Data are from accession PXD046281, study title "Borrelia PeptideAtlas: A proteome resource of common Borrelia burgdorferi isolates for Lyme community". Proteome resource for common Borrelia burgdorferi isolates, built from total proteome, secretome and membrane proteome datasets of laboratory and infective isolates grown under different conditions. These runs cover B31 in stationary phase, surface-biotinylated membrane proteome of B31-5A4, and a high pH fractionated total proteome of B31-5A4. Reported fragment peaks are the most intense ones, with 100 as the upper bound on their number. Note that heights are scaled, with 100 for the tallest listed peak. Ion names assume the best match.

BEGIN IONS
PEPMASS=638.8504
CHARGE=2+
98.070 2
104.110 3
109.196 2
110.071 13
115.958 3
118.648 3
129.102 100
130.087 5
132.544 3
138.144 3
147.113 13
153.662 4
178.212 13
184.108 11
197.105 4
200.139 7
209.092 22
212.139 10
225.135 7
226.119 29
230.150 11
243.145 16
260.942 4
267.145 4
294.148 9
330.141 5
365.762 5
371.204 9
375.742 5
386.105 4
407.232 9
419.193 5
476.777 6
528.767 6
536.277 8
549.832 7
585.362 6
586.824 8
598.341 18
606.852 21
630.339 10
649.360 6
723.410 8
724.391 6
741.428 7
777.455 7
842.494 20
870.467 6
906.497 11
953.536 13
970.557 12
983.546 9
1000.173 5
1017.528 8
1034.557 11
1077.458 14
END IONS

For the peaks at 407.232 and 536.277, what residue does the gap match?
The gap is 129.045, which matches glutamate (E), residue mass 129.043.

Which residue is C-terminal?
K (lysine).

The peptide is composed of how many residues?
It contains 10 residues.

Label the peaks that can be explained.
y(1)-H2O 129.102, b(2)-NH3 226.119, p-CH4SO++ 606.852, y(7)-CH4SO 842.494, b(2) 243.145, y(1) 147.113, y(8)-CH4SO 970.557, y(7) 906.497, y(8) 1034.557, y(2)-CH4SO 230.150, p-NH3++ 630.339, b(3) 371.204, b(8) 983.546, y(2) 294.148, y(3) 407.232, y(4) 536.277, b(6)-H2O 723.410, y(8)-NH3 1017.528, y(6) 777.455, b(6) 741.428, b(2)-H2O 225.135, y(5)-CH4SO 585.362, b(6)-NH3 724.391, b(7) 870.467, y(5) 649.360, y(1)-NH3 130.087

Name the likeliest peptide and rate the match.
NKQEKLELM[Oxidation]K, 99%

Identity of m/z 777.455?
m/z 777.455, ion y(6), the last 6 residues (KLELMK), charge 1+.

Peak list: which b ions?
b2, b3, b6, b7 and b8.